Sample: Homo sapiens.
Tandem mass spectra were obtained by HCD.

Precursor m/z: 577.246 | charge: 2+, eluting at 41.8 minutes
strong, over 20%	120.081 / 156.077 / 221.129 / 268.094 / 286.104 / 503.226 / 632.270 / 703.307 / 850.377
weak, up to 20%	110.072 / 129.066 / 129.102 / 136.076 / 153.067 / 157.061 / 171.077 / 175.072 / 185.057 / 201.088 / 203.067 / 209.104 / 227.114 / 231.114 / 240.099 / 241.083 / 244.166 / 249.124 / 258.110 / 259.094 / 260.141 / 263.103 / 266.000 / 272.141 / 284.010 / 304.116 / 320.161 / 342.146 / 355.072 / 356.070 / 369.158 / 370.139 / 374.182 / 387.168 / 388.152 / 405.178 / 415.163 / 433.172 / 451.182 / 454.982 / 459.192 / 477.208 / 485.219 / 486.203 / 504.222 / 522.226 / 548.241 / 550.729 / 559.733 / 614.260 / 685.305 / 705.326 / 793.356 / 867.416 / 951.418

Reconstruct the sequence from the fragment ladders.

Precursor (2+) at m/z 577.246: neutral mass 1152.477 Da.

y series, read from the C-terminus, beginning at water plus a proton (19.018):
y1 156.077: +137.059 = H
y2 227.114: +71.037 = A
y3 374.182: +147.068 = F
y4 503.226: +129.044 = E
y5 632.270: +129.044 = E
y6 703.307: +71.037 = A
y7 850.377: +147.070 = F
y8 951.418: +101.041 = T
Delta mass, final y ion to intact peptide (MH+): 202.07 = a mass that would fit A + M, or D + S

Series: b; read from: N-terminus; start: a proton (1.007):
b2 203.067: +202.060 = a mass that would fit A + M, or D + S
b3 304.116: +101.049 = T
b4 451.182: +147.066 = F
b5 522.226: +71.044 = A

Partial sequence: {202.060}TFAEEFAH.

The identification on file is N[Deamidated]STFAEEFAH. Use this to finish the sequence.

N[Deamidated]S weighs 202.059, for the gap of 202.060.
Peptide mass: 1152.472 Da (calculated).

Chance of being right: 99%
Peak annotations: y6 703.31 | b3-H2O 286.10 | y1 156.08 | y5 632.27 | y7 850.38 | int. TF-CO 221.13 | imm F 120.08 | y4 503.23 | y2 227.11 | imm H 110.07 | y3 374.18 | int. TF 249.12 | b4-H2O 433.17 | y5-H2O 614.26 | a2 175.07 | y4-H2O 485.22 | b3 304.12 | int. EE-H2O 241.08 | b2 203.07 | y8 951.42 | b2-H2O 185.06 | int. TF-H2O 231.11 | b4 451.18 | int. AE 201.09 | y2-H2O 209.10 | b5 522.23 | int. TFA 320.16 | int. EE 259.09